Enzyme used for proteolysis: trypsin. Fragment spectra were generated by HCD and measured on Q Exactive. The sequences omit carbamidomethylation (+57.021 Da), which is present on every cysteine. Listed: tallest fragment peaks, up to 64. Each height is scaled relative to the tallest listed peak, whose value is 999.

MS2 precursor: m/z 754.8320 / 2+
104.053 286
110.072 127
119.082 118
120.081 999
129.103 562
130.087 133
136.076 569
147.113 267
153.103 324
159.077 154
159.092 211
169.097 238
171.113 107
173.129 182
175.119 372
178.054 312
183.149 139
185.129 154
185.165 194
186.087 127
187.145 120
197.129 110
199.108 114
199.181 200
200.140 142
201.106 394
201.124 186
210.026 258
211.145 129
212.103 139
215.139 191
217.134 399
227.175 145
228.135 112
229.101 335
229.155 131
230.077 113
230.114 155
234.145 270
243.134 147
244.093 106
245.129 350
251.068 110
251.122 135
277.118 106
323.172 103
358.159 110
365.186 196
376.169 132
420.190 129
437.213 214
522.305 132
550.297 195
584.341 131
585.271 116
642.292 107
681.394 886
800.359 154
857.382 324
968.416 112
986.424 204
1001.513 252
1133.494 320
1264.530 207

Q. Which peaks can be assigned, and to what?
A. 147.11 (y1+) | 234.15 (y2+) | 365.19 (y3+) | 585.27 (y5+) | 642.29 (y6+) | 800.36 (y8+) | 857.38 (y9+) | 986.42 (y10+) | 1133.49 (y11+) | 1264.53 (y12+) | 245.13 (b2+) | 376.17 (b3+) | 129.10 (y1-H2O+) | 130.09 (y1-NH3+) | 420.19 (y9-H2O++) | 968.42 (y10-H2O+) | 358.16 (b3-H2O+) | 217.13 (a2+) | 244.09 (int EGG) | 104.05 (Imm-M) | 120.08 (Imm-F) | 136.08 (Imm-Y)

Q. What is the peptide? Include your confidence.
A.
1. FPMFEGGTGGYMSK - very high

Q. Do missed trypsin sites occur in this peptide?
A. Zero.

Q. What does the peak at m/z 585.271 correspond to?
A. m/z 585.271 is due to y5+, that is, the last 5 residues (GYMSK), charge 1+.

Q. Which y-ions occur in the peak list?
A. y1, y2, y3, y5, y6, y8, y9, y10, y11 and y12.

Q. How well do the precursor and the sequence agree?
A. We calculate m/z 754.8311, so the error is +1.2 ppm.